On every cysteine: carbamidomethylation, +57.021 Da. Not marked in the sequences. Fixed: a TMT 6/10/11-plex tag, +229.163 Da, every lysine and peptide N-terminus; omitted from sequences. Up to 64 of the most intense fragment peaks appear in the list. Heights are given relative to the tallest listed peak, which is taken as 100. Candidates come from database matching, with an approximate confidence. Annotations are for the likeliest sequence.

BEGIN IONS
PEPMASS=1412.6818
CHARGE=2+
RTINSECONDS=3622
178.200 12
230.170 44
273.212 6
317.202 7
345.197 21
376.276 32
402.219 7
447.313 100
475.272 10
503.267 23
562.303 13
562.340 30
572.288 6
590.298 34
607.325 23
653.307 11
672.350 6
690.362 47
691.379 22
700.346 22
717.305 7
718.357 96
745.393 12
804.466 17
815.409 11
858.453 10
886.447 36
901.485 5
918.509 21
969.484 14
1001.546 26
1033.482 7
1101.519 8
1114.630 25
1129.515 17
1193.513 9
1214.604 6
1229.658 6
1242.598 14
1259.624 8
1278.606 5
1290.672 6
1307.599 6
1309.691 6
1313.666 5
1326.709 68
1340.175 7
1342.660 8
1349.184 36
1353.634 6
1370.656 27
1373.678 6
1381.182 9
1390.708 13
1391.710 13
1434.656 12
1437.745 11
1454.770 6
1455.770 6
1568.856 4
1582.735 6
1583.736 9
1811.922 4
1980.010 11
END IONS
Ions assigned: 230.170: whole tag, 317.202: a1, 345.197: b1, 376.276: y1, 402.219: b2, 447.313: y2, 475.272: a3, 503.267: b3, 562.303: a4, 562.340: y3, 572.288: b4-H2O, 590.298: b4, 690.362: a5, 691.379: y4, 700.346: b5-H2O, 717.305: internal PAM(+15.99)CLQ, 718.357: b5, 804.466: y5, 815.409: b6, 858.453: a7, 886.447: b7, 901.485: y6-NH3, 918.509: y6, 969.484: b8-CH4SO, 1001.546: y7-CH4SO, 1033.482: b8, 1114.630: y8-CH4SO, 1129.515: b9-CH4SO, 1193.513: b9, 1229.658: y9-CH4SO, 1242.598: b10-CH4SO, 1326.709: y10-CH4SO, 1370.656: b11-CH4SO, 1373.678: y10-NH3, 1390.708: y10, 1391.710: y10 isotope, 1434.656: b11, 1454.770: y11-CH4SO, 1455.770: y11-CH4SO isotope, 1582.735: b13-CH4SO, 1583.736: b13-CH4SO isotope
Possible identities:
* DGTSQPAM(+15.99)CLQPDIM(+15.99)NLEDAK (99%)
Modified residues: oxidation on M8 and oxidation on M15
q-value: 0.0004
Protein match: Pyrethroid hydrolase Ces2a (Ces2a, Q8QZR3)
Taxon: Mus musculus
Measured neutral mass: 2823.349 Da
Order not fixed by the main ion series: L10-Q11, P12-M15

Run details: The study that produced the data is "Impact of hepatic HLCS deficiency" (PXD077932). The sample was prepared from Mus musculus. The protease used was trypsin. MS2 spectra: HCD, acquired on Orbitrap Fusion Lumos.